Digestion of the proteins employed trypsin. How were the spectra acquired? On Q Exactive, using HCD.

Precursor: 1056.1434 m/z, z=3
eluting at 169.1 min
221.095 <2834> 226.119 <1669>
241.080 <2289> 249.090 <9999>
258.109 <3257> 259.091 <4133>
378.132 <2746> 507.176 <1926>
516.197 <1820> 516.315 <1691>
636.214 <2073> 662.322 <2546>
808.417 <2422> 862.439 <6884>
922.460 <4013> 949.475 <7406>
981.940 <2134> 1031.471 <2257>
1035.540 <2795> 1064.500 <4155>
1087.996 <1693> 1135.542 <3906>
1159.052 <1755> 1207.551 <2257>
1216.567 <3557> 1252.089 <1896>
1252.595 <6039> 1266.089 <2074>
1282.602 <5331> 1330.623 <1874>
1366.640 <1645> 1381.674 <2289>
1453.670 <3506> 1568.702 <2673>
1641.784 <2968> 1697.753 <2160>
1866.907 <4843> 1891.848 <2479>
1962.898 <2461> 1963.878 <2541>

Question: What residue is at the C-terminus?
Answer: R = arginine.

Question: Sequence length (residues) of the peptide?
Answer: Residues: 27.

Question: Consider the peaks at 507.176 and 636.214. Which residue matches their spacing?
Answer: A residue mass of 129.043, that of glutamate (E), matches the observed gap of 129.038.

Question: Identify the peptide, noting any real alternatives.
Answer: {"M[Oxidation]TEEEVEQLVAGHEDSNGC[Carbamidomethyl]INYEELVR": 0.90}

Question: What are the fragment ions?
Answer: 221.095 [a2], 241.080 [EE-H2O internal], 249.090 [b2], 258.109 [EQ internal], 259.091 [EE internal], 378.132 [b3], 507.176 [b4], 516.315 [y4], 636.214 [b5], 808.417 [y6], 922.460 [y7], 981.940 [y17²⁺], 1031.471 [y18²⁺], 1035.540 [y8], 1087.996 [y19²⁺], 1207.551 [y21-H2O²⁺], 1216.567 [y21²⁺], 1252.595 [y10], 1266.089 [y22²⁺], 1330.623 [y23²⁺], 1366.640 [y11], 1453.670 [y12], 1568.702 [y13], 1697.753 [y14], 1891.848 [y16], 1962.898 [y17]

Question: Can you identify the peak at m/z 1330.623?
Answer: Identity of m/z 1330.623: y23²⁺ - the last 23 residues (EVEQLVAGHEDSNGCINYEELVR), charge 2+.

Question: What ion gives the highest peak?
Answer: The peak at m/z 249.090 is the ion b2, which here means the first 2 residues (MT), charge 1+.

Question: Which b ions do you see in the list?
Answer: b2, b3, b4 and b5.

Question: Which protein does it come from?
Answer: Myosin light chain 6 (MYL6, A0A674H588), residues 121 to 147.